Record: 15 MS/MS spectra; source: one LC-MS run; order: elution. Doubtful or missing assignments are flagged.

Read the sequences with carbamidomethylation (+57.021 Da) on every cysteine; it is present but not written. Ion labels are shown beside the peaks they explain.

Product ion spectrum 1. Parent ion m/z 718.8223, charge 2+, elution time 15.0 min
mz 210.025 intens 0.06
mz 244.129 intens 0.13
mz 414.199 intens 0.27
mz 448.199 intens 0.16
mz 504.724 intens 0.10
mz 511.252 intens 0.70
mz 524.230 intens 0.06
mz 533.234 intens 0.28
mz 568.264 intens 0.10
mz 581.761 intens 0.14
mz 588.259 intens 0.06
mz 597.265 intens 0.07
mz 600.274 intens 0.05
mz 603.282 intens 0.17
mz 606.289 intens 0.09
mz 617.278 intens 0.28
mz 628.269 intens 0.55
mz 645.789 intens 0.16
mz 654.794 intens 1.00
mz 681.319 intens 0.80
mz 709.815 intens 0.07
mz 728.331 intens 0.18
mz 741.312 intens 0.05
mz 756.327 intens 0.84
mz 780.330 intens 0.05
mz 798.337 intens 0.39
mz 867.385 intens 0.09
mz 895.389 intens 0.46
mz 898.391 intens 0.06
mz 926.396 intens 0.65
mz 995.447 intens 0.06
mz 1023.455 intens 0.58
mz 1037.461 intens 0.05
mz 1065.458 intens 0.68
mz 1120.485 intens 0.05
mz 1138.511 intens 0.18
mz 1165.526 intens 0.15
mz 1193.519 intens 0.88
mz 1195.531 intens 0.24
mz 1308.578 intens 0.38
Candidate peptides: unassigned

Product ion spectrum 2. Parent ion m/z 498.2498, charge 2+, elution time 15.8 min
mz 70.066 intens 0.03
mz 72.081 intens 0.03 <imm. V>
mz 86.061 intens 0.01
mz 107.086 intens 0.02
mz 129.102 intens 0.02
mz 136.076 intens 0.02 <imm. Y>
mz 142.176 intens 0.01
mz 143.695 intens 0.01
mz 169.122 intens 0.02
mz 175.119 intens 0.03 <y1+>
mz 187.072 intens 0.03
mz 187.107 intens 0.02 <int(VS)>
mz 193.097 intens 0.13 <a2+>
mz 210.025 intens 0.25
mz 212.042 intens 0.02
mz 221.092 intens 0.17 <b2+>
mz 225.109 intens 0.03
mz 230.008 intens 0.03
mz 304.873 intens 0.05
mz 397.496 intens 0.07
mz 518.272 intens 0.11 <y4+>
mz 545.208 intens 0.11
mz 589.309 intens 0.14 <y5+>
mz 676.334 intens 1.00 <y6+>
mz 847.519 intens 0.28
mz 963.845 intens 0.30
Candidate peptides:
* GYVSATQNR | fairly confident

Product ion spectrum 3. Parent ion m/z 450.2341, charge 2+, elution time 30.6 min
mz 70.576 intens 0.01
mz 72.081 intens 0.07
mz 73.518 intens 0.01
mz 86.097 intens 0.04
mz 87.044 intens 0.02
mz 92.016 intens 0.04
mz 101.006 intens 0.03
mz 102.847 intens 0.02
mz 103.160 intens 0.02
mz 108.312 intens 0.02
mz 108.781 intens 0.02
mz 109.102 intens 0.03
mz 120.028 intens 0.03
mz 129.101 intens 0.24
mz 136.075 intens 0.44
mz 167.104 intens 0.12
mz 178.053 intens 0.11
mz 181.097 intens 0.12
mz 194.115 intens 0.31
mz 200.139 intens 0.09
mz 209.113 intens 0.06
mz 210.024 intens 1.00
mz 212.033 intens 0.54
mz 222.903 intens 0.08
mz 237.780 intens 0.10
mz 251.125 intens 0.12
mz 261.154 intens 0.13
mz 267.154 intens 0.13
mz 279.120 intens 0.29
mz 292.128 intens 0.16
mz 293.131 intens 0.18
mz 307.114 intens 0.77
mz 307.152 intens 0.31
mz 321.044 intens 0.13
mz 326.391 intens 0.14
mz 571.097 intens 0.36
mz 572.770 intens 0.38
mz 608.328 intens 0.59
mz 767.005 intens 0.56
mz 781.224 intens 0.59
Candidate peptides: not identified

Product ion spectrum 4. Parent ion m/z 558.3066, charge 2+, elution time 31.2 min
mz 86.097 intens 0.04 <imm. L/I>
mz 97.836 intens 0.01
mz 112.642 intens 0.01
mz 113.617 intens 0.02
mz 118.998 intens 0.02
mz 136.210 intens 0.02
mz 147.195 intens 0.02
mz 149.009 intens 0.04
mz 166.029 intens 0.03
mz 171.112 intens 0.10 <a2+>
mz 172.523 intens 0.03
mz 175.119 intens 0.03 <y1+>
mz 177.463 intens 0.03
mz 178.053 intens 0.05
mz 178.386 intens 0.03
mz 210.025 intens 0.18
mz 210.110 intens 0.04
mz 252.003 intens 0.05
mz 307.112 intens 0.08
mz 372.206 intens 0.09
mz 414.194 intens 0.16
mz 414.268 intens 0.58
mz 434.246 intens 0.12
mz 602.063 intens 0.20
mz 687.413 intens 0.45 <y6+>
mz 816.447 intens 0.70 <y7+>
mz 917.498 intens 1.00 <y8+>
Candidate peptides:
* TPTETANLLR | leaning

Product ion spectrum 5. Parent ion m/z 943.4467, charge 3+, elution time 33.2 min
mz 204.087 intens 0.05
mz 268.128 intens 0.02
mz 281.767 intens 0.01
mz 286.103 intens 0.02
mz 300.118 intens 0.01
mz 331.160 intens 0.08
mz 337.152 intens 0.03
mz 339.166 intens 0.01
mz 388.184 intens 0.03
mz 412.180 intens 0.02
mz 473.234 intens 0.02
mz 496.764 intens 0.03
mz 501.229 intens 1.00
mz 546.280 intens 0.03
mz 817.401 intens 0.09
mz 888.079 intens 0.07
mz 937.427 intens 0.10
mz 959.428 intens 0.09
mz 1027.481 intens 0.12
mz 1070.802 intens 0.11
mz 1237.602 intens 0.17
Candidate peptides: no confident match

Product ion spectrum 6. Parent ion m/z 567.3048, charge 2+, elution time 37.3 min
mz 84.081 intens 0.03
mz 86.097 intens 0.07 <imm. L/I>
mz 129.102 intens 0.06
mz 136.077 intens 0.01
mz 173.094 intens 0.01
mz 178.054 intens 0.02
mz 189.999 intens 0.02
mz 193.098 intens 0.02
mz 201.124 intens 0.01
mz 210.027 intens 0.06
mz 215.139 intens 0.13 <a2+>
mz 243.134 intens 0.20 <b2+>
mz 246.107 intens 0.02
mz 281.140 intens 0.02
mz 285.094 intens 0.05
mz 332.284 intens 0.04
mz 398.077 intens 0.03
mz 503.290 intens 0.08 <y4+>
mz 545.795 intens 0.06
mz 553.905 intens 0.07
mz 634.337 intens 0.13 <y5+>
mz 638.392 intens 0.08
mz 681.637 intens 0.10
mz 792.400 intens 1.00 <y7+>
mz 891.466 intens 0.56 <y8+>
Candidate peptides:
* IEVGTMTLNR | leaning

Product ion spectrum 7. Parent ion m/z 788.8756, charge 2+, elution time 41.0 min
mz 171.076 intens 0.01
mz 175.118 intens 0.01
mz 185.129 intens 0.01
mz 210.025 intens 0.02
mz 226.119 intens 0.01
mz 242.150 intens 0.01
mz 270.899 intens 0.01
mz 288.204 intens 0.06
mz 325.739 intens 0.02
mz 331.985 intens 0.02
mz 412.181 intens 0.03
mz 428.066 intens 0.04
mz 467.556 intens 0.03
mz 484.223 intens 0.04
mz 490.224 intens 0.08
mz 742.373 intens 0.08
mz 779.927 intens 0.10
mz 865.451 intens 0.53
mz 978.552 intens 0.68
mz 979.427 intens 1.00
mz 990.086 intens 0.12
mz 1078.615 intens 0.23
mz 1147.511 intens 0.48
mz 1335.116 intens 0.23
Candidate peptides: no peptide assigned

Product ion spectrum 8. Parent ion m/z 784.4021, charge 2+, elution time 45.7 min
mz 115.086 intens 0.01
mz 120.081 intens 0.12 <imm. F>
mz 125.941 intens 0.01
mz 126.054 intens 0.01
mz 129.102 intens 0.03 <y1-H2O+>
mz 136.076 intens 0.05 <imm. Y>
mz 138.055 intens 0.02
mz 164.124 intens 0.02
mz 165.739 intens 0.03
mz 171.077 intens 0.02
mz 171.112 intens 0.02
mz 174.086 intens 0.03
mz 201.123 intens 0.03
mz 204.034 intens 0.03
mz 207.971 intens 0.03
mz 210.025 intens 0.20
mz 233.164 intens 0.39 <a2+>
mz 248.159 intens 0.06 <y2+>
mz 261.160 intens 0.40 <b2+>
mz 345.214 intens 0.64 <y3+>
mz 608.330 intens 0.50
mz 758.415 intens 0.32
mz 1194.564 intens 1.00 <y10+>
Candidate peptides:
* LFINDYNTELPTK | leaning

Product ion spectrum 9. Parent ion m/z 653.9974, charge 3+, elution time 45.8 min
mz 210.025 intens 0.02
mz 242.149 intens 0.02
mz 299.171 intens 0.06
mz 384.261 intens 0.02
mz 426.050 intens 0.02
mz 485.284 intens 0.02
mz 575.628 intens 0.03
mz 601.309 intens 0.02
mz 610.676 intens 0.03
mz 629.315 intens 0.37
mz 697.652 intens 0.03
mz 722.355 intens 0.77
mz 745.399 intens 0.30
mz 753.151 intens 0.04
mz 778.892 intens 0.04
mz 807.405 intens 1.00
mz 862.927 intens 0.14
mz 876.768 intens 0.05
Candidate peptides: unknown

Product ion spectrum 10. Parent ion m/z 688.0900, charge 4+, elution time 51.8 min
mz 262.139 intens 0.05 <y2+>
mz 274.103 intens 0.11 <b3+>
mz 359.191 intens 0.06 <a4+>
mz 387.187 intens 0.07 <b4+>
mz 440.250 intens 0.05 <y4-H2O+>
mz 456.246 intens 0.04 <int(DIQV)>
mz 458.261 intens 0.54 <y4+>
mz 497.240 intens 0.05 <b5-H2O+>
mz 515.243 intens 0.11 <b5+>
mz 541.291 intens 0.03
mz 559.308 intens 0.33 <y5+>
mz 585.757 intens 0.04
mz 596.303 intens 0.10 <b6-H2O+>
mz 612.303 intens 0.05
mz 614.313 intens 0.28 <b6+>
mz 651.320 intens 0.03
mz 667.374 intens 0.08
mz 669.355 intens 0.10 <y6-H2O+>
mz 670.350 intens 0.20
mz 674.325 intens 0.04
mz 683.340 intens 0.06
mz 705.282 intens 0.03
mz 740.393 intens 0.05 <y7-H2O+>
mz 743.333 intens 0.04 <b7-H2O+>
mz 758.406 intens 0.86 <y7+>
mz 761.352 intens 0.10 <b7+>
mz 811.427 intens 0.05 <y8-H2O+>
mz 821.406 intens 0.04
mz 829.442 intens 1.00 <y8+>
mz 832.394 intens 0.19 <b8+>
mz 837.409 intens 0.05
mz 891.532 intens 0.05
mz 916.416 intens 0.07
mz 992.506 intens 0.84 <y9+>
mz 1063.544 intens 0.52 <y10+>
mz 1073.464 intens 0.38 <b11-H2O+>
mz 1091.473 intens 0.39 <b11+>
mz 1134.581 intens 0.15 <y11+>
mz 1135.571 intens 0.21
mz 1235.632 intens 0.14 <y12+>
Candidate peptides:
* SADIQVM[Oxidation]AGDSPLAAATAAYAAQTPVDK | confident

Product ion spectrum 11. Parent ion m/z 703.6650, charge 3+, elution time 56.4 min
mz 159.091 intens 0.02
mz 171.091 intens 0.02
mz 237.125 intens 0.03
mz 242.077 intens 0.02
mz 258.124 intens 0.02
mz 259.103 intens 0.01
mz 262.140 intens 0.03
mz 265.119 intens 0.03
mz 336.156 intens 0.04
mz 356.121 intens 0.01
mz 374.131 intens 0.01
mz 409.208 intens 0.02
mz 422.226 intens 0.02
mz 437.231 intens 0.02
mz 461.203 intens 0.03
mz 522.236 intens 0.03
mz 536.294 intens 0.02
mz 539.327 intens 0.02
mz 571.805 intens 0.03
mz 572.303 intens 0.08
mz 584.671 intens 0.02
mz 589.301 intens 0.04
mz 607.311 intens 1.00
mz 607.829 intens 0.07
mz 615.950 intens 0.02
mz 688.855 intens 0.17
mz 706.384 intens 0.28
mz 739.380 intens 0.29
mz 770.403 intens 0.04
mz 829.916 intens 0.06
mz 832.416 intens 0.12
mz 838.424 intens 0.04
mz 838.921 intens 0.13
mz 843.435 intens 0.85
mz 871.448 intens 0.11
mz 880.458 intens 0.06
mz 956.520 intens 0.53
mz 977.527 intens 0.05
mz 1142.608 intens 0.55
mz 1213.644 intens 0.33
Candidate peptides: no peptide assigned

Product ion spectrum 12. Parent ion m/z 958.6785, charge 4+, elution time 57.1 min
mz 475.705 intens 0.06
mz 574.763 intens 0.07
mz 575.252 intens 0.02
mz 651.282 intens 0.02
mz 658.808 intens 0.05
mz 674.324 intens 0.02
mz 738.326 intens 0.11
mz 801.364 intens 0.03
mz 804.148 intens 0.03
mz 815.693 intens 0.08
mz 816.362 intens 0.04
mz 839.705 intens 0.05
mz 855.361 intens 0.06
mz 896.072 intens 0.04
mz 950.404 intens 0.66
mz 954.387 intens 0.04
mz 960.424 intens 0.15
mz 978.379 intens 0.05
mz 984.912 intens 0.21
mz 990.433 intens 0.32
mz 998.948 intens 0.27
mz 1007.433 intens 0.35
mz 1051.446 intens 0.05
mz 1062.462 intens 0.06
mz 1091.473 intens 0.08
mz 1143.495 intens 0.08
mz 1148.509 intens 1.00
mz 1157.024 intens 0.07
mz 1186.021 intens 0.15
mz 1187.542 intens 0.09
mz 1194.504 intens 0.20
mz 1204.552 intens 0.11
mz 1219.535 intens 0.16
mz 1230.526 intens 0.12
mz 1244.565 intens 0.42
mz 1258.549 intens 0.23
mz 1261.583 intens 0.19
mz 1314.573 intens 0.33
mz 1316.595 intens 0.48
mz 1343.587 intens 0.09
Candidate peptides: not identified

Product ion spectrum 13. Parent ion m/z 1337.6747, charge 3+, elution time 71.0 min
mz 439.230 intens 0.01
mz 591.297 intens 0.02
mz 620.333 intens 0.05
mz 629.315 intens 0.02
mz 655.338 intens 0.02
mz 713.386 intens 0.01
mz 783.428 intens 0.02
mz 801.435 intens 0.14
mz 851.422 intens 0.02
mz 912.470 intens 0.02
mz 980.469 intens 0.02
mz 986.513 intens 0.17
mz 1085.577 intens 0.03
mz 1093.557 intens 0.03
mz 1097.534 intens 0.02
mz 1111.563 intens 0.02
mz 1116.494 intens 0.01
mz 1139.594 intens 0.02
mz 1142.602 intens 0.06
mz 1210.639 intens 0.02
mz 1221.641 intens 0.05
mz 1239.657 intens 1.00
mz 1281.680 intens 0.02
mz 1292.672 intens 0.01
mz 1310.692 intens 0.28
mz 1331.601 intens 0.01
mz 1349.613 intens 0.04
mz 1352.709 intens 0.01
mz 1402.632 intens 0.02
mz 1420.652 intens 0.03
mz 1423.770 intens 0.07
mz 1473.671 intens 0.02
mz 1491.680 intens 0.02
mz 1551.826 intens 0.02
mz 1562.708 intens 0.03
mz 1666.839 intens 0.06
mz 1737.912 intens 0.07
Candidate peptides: unknown

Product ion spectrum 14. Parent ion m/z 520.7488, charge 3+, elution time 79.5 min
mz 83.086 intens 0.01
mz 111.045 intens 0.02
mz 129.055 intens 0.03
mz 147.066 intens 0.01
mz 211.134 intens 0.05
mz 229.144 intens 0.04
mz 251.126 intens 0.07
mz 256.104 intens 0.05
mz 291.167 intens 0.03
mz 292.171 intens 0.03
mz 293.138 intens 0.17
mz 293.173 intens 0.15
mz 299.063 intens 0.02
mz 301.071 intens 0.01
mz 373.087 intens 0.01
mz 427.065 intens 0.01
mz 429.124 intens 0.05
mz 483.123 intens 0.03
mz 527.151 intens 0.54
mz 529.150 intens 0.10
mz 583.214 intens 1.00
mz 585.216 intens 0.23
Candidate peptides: no peptide assigned

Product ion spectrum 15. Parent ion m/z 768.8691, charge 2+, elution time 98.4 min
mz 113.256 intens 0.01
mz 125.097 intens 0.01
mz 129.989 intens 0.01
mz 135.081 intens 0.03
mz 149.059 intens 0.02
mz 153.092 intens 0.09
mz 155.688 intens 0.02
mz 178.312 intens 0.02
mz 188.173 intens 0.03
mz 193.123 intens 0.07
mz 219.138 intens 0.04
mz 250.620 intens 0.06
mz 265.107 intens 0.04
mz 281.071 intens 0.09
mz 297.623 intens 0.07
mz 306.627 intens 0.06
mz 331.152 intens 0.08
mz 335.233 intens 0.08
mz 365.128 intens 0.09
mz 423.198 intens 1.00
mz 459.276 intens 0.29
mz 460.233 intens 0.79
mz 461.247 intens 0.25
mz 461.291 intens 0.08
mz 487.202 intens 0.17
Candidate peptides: not identified

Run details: The sample was sourced from Clavibacter nebraskensis NCPPB 2581. Conditions of this sample: material: bacterial secretome; strain: DOAB232 (weakly aggressive); medium: tomato xylem sap (non-host). The sample was digested using trypsin. Tandem mass spectra were obtained on Q Exactive.